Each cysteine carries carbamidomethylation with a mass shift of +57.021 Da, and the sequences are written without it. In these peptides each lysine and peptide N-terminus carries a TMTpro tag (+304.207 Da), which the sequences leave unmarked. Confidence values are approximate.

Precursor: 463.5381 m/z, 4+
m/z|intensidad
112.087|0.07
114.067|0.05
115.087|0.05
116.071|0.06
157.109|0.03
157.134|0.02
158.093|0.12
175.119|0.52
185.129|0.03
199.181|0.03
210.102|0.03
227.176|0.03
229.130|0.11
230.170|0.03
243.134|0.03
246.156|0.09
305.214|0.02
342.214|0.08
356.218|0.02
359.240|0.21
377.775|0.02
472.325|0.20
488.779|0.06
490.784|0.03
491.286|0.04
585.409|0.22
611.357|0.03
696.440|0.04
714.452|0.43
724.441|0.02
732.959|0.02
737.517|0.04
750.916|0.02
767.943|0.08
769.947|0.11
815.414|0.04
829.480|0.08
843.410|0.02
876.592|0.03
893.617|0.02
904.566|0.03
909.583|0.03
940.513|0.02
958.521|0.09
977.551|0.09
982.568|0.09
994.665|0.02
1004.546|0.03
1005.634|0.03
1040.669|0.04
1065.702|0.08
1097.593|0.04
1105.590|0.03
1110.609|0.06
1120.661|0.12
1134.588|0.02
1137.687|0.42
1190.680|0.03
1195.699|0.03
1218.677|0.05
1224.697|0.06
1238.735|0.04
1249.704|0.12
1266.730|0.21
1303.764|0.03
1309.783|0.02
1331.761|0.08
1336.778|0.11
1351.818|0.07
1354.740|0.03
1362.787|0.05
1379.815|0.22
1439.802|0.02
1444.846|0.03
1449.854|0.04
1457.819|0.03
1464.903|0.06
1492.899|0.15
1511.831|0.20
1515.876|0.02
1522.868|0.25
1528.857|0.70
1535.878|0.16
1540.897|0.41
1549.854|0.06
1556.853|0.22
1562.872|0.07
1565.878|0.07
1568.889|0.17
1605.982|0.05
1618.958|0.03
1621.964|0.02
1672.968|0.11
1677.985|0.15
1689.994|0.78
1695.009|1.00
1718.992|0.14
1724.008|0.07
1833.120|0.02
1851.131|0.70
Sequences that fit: {"KREDELILAR": 0.99}
Modified residues: only the fixed ones; Chemical formula: C69[13C]14H145N19[15N]4O23; Error: -0.1 ppm; Share of listed intensity explained: 42%; Bonds covered: 9 of 9; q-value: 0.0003; From protein: Complement C3 (C3, A0A9F2KVZ1); Residues the ladder does not order: none
Assigned peaks: 112.087 is imm(R-17), 157.109 is y1-18, 158.093 is y1-17, 175.119 is y1, 229.130 is y2-17, 246.156 is y2, 305.214 is whole tag, 342.214 is y3-17, 356.218 is int. ELI, 359.240 is y3, 472.325 is y4, 585.409 is y5, 696.440 is y6-18, 714.452 is y6, 737.517 is b1, 829.480 is y7, 876.592 is b2-17, 893.617 is b2, 940.513 is y8-18, 958.521 is y8, 994.665 is a3, 1005.634 is b3-17, 1097.593 is y9-17, 1120.661 is b4-17, 1137.687 is b4, 1238.735 is a5, 1249.704 is b5-17, 1266.730 is b5, 1351.818 is a6, 1362.787 is b6-17, 1379.815 is b6, 1464.903 is a7, 1492.899 is b7, 1605.982 is b8, 1851.131 is p

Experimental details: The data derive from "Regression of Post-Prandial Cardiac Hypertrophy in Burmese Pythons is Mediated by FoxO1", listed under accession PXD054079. Derived from Python bivittatus. Recorded for this sample: material: heart ventricle tissue; mixed: pooled feeding timepoints (TMT multiplex). The sample was digested using trypsin. Instrument of acquisition: Q Exactive HF-X. Fragment m/z values are singly charged equivalents where a charge could be assigned, and as recorded otherwise.